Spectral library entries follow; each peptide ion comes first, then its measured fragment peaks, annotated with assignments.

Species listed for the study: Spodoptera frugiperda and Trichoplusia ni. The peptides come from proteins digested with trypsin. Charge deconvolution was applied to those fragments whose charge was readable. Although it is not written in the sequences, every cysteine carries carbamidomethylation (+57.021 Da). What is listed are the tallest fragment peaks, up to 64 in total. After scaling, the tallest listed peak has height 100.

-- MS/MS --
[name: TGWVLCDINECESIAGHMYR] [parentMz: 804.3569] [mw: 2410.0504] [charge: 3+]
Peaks
120.081; 8
135.818; 8
136.075; 9 immonium Y
148.761; 6
159.092; 100 immonium W
175.119; 11 y1
178.212; 46
272.169; 8
276.063; 17 internal-CD
320.048; 8
322.400; 9
345.156; 70 b3
389.151; 35 internal-LCD
444.227; 11 b4
656.414; 11
663.306; 38 y5
718.890; 9
725.298; 10 y12-NH3^2
734.337; 72 y6
771.436; 15
847.427; 13 y7
858.472; 26
928.383; 15
934.463; 41 y8
958.448; 16
958.966; 17
959.508; 26
1032.491; 25
1063.515; 17 y9
1064.502; 16
1075.489; 10
1223.529; 40 y10
1352.555; 12 y11
1353.577; 22
1466.612; 70 y12
Conf.: very high